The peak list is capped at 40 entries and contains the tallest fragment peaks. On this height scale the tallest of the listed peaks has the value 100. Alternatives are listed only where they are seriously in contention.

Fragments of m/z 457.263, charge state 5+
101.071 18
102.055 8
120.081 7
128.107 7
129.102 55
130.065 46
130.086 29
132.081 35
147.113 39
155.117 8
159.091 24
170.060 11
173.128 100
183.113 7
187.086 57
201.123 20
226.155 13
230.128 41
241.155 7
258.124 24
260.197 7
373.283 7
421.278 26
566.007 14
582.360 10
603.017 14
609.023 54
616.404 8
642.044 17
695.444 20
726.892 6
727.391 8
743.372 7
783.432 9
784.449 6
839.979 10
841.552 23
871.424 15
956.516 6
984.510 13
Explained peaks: 101.071 (immonium Q), 102.055 (immonium E), 129.102 (y_1-H2O), 130.086 (y_1-NH3), 147.113 (y_1), 159.091 (immonium W), 230.128 (a_2), 258.124 (b_2), 260.197 (y_2), 373.283 (y_3), 421.278 (y_7 2+), 566.007 (y_14 3+), 582.360 (int PKKDI), 609.023 (y_15 3+), 616.404 (y_5), 642.044 (y_16 3+), 695.444 (int PKKDII), 841.552 (y_7)
Proposed sequence: AWTVEQLRSEQLPKKDIIK (0.99)
Calculated monoisotopic mass: 2281.2794 Da | Share of listed intensity explained: 51% | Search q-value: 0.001 | Protein: Peptidyl-prolyl cis-trans isomerase FKBP3 (FKBP3, Q00688) | Taxon: Homo sapiens | Order taken from the database: A1-W2, Q6-L12, P13-K14, K15-D16

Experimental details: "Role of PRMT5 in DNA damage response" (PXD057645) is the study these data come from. Derived from Homo sapiens. Proteins were digested with trypsin. Run on Orbitrap Exploris 240, fragmented with HCD.